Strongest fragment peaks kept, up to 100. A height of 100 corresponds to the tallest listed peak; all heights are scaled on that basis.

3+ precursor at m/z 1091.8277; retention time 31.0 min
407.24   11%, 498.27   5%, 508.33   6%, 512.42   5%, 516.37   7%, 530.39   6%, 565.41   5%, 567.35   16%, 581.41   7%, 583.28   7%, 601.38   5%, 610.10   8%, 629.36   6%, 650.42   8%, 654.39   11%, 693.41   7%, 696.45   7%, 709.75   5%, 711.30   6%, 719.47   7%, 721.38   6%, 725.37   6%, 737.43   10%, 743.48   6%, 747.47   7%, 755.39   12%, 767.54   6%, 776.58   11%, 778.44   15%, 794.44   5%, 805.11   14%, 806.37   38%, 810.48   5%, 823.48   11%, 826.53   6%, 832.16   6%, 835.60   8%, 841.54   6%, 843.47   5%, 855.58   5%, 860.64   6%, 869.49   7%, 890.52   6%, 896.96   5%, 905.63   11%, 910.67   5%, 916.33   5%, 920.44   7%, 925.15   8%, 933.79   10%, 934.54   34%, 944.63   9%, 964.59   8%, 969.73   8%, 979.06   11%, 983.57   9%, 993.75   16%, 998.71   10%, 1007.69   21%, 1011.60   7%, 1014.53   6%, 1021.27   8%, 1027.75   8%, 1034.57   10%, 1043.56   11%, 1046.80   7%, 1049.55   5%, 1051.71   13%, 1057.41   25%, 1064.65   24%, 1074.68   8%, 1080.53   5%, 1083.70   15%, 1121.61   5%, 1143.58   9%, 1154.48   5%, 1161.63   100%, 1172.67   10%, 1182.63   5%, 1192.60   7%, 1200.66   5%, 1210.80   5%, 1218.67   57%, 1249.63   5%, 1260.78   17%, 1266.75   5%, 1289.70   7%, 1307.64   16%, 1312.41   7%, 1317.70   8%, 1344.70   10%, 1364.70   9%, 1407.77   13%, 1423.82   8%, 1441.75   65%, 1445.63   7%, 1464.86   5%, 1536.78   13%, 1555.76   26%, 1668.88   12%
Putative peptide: SGGGDRYLKEEDE[Carbamidomethyl]DEEFVPEGVEAATPYK
Reliability: 45%
Competing matches: SGGGDRYLKEEDED[Carbamidomethyl]EEFVPEGVEAATPYK 20%; SGGGDRYLKEEDEDE[Carbamidomethyl]EFVPEGVEAATPYK 5%; SGGGDRYLKEED[Carbamidomethyl]EDEEFVPEGVEAATPYK 5%
Same sequence; the site is what is uncertain.
Precursor neutral mass: 3272.461 Da
Peak labels under the best match: y3 at 407.24 | y4 at 508.33 | b6 at 530.39 | y11^2 at 581.41 | y6 at 650.42 | b12^2 at 654.39 | b7 at 693.41 | b19^3 at 737.43 | b13^2 at 747.47 | a8 at 778.44 | b14^2 at 805.11 | b8 at 806.37 | y21^3 at 823.48 | b16^2 at 933.79 | b9 at 934.54 | b17-H2O^2 at 998.71 | b17^2 at 1007.69 | y10 at 1064.65 | y11-H2O at 1143.58 | y11 at 1161.63 | b11 at 1192.60 | y12 at 1260.78 | b12-H2O at 1289.70 | b12 at 1307.64 | y13 at 1407.77 | y24-H2O^2 at 1441.75 | y14 or y26^2 at 1536.78

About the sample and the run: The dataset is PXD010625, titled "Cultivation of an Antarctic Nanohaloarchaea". Sample details: run type: fraction series; organism: Candidatus Nanohaloarchaeum antarcticus with Halorubrum lacusprofundi (enrichment co-culture); material: cells (whole cell protein extract); extract: SDS-PAGE gel slice, in-gel trypsin digest; fraction: gel slice 52-95 kDa. For digestion, trypsin was used. What were the spectra measured on? Orbitrap Fusion Lumos. The fragment scans are low resolution (about ±0.5 m/z).